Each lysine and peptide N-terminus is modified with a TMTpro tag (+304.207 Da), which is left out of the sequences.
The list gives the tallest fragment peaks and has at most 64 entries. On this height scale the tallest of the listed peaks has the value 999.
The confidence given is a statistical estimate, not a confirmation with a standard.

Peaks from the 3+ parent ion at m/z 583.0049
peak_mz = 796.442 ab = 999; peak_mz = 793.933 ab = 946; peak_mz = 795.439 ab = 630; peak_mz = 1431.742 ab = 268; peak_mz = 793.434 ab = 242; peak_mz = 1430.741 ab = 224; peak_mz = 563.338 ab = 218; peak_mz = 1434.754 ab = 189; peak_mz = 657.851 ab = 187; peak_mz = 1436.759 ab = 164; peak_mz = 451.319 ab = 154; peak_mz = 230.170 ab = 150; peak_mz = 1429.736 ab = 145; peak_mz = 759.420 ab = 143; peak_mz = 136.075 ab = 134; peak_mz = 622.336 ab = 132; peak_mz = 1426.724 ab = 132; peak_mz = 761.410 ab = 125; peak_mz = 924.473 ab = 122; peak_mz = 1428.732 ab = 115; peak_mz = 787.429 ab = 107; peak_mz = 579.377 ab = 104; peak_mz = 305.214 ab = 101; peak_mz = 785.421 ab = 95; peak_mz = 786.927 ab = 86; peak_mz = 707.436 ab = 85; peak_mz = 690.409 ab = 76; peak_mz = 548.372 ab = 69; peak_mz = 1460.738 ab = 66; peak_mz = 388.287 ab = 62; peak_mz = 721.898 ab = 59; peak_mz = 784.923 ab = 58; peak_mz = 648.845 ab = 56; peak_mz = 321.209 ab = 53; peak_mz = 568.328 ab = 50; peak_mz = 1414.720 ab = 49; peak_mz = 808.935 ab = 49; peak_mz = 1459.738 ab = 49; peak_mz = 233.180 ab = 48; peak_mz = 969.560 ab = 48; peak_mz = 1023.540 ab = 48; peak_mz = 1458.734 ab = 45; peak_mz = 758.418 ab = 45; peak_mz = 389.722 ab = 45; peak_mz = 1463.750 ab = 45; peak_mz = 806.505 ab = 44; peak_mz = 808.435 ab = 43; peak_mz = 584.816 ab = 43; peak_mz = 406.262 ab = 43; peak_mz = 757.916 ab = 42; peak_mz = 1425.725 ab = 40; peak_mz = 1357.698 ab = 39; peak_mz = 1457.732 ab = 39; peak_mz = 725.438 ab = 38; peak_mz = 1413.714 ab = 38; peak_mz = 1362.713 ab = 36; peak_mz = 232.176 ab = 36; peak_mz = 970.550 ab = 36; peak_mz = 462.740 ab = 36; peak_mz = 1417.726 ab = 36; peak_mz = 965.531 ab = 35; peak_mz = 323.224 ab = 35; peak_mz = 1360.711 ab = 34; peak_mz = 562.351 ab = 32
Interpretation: TTDRYVQQK
Reliability: 0.99
PTMs: only the fixed ones | Calculated monoisotopic mass: 1745.9921 Da | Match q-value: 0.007 | Precursor neutral mass: 1745.993 Da
Explained peaks:
mz,ion
136.075,imm(Y)
305.214,tag ion
389.722,b4++
406.262,b1
451.319,y1
462.740,b5-NH3++
562.351,y2-NH3
563.338,y6++
579.377,y2
584.816,b7++
622.336,b3
648.845,b8++
690.409,y3-NH3
707.436,y3
761.410,b4-NH3
806.505,y4
924.473,b5-NH3
969.560,y5
1023.540,b6-NH3

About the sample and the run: The sample was prepared from Homo sapiens. The study asks how MEK inhibition changes the repertoire of MHC-I-presented peptides in NRAS or BRAF mutant melanoma cell lines. Quantitative immunopeptidomics, with ubiquitination and protein expression profiling, compared MEK inhibitor-treated cells with controls to find upregulated tumor antigens that can then be targeted with pMHC-specific T cell engagers and antibody drug conjugates. Conditions of this sample: strain: SK-MEL-28; material: melanoma cells. Enzymatic digestion was performed using trypsin. MS instrument: Orbitrap Exploris 480 | fragmentation: HCD.